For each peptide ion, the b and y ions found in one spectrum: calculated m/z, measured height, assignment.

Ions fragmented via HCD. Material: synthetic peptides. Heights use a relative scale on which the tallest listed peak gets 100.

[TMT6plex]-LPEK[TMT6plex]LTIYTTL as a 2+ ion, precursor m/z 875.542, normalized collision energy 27
  233.1496 = 7 y2
  334.1973 = 3 y3
  343.2543 = 91 b1
  497.2606 = 5 y4
  520.3494 = 8 b5^2
  569.3496 = 7 b3
  570.8733 = 22 b6^2
  627.4153 = 70 b7^2
  704.4185 = 11 y10^2
  708.9470 = 89 b8^2
  759.4708 = 100 b9^2
  809.9946 = 74 b10^2
  1039.6915 = 4 b5
  1140.7393 = 4 b6
  1181.7343 = 4 y8
  1253.8234 = 9 b7
  1407.8296 = 38 y10

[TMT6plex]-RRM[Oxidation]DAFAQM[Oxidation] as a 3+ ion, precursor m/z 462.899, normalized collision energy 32
  166.0532 = 66 y1
  271.6898 = 9 b2^2
  294.1118 = 3 y2
  345.2076 = 2 b3^2
  365.1489 = 1 y3
  386.2713 = 2 b1
  402.7210 = 44 b4^2
  438.2396 = 16 b5^2
  511.7738 = 55 b6^2
  547.2924 = 100 b7^2
  583.2545 = 1 y5
  611.3217 = 71 b8^2

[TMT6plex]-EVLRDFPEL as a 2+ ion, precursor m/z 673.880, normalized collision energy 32
  132.1019 = 4 y1
  358.1973 = 50 y3
  359.2128 = 51 b1
  364.2368 = 12 b4^2
  421.7503 = 100 b5^2
  458.2812 = 11 b2
  495.2845 = 32 b6^2
  505.2657 = 20 y4
  543.8109 = 12 b7^2
  571.3653 = 11 b3
  608.3322 = 80 b8^2
  776.3937 = 4 y6
  842.4933 = 15 b5
  889.4778 = 5 y7
  988.5462 = 24 y8
  989.5618 = 24 b6

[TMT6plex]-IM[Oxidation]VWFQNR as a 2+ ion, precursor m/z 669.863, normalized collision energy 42
  175.1190 = 97 y1
  289.1619 = 16 y2
  343.2543 = 100 b1
  417.2205 = 16 y3
  490.2897 = 16 b2
  564.2889 = 19 y4
  589.3581 = 23 b3
  750.3682 = 22 y5
  775.4374 = 10 b4
  849.4366 = 20 y6
  922.5058 = 2 b5

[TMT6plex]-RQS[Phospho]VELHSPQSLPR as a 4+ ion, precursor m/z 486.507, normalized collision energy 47
  175.1190 = 96 y1
  193.6393 = 16 b1^2
  257.6686 = 14 b2^2
  272.1717 = 69 y2
  341.1678 = 9 b3^2
  349.2032 = 10 y6^2
  385.2558 = 20 y3
  386.2713 = 28 b1
  455.2233 = 61 b5^2
  472.2878 = 100 y4
  511.7653 = 10 b6^2
  514.3299 = 6 b2
  600.3464 = 66 y5
  697.3992 = 46 y6
  784.4312 = 10 y7

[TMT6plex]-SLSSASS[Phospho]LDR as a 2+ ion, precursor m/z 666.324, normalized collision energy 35
  175.1190 = 100 y1
  290.1459 = 7 y2
  317.2022 = 32 b1
  403.2299 = 13 y3
  430.2863 = 15 b2
  517.3184 = 16 b3
  604.3503 = 21 b4
  675.3875 = 36 b5
  762.4195 = 6 b6

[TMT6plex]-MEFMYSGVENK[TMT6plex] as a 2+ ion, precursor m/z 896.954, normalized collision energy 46
  361.2107 = 53 b1
  376.2757 = 13 y1
  490.2533 = 100 b2
  490.3187 = 7 y2
  619.3613 = 5 y3
  637.3217 = 45 b3
  768.3622 = 17 b4
  775.4511 = 1 y5
  862.4832 = 1 y6
  931.4255 = 4 b5
  1018.4575 = 3 b6
  1075.4790 = 2 b7

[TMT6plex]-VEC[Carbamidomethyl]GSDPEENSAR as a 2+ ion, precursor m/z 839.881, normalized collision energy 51
  175.1190 = 100 y1
  246.1561 = 18 y2
  329.2386 = 50 b1
  333.1881 = 22 y3
  447.2310 = 15 y4
  458.2812 = 40 b2
  576.2736 = 13 y5
  618.3119 = 17 b3
  675.3333 = 11 b4
  762.3654 = 10 b5
  802.3690 = 48 y7
  877.3923 = 40 b6

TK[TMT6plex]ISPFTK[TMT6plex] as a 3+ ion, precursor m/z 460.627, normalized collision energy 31
  286.7021 = 1 b3^2
  312.6996 = 2 y3^2
  330.2181 = 15 b4^2
  361.2259 = 35 y4^2
  376.2757 = 36 y1
  378.7445 = 3 b5^2
  404.7419 = 6 y5^2
  452.2787 = 2 b6^2
  459.3128 = 100 b2
  461.2840 = 27 y6^2
  477.3234 = 79 y2
  502.8026 = 2 b7^2
  572.3969 = 40 b3
  624.3918 = 49 y3
  659.4290 = 45 b4
  721.4446 = 90 y4
  808.4766 = 9 y5

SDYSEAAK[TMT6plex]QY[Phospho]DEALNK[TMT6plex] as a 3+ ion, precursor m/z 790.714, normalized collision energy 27
  203.0663 = 6 b2
  366.1296 = 17 b3
  376.2757 = 40 y1
  453.1616 = 11 b4
  490.3187 = 100 y2
  541.2718 = 17 b8^2
  582.2042 = 8 b5
  603.4027 = 70 y3
  605.3011 = 12 b9^2
  645.3024 = 14 y8^2
  653.2413 = 14 b6
  674.4398 = 48 y4
  724.2784 = 8 b7
  726.8159 = 27 b10^2
  784.3294 = 18 b11^2
  803.4824 = 22 y5
  823.9314 = 72 y9^2
  848.8507 = 13 b12^2
  859.4500 = 80 y10^2
  884.3693 = 32 b13^2
  894.9685 = 66 y11^2
  918.5094 = 35 y6
  940.9113 = 8 b14^2
  959.4898 = 18 y12^2
  1003.0058 = 30 y13^2
  1081.5364 = 22 b8
  1084.5375 = 7 y14^2
  1161.5391 = 19 y7
  1289.5977 = 9 y8

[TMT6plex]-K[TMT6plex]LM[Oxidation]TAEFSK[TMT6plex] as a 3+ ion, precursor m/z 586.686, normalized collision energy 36
  294.2177 = 39 b1^2
  350.7597 = 53 b2^2
  376.2757 = 91 y1
  424.2774 = 32 b3^2
  463.3078 = 86 y2
  474.8013 = 20 b4^2
  510.3198 = 27 b5^2
  574.8411 = 41 b6^2
  610.3762 = 100 y3
  648.3753 = 13 b7^2
  691.8914 = 10 b8^2
  700.5121 = 6 b2
  739.4188 = 59 y4
  810.4559 = 55 y5
  911.5035 = 33 y6

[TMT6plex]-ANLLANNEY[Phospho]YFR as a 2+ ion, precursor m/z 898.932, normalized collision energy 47
  175.1190 = 61 y1
  301.2073 = 62 b1
  322.1874 = 15 y2
  415.2502 = 100 b2
  485.2507 = 8 y3
  528.3343 = 72 b3
  641.4184 = 40 b4
  712.4555 = 22 b5
  728.2803 = 8 y4
  826.4984 = 10 b6
  857.3229 = 3 y5
  940.5413 = 3 b7
  971.3658 = 2 y6
  1069.5840 = 2 b8

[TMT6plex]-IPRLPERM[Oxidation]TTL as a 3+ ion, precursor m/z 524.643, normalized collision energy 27
  132.1019 = 40 y1
  233.1496 = 28 y2
  298.7077 = 100 b3^2
  334.1973 = 6 y3
  343.2543 = 29 b1
  432.2182 = 8 y7^2
  468.2974 = 61 b6^2
  546.3480 = 20 b7^2
  615.3372 = 26 y10^2
  637.3338 = 20 y5
  863.4291 = 20 y7
  976.5132 = 9 y8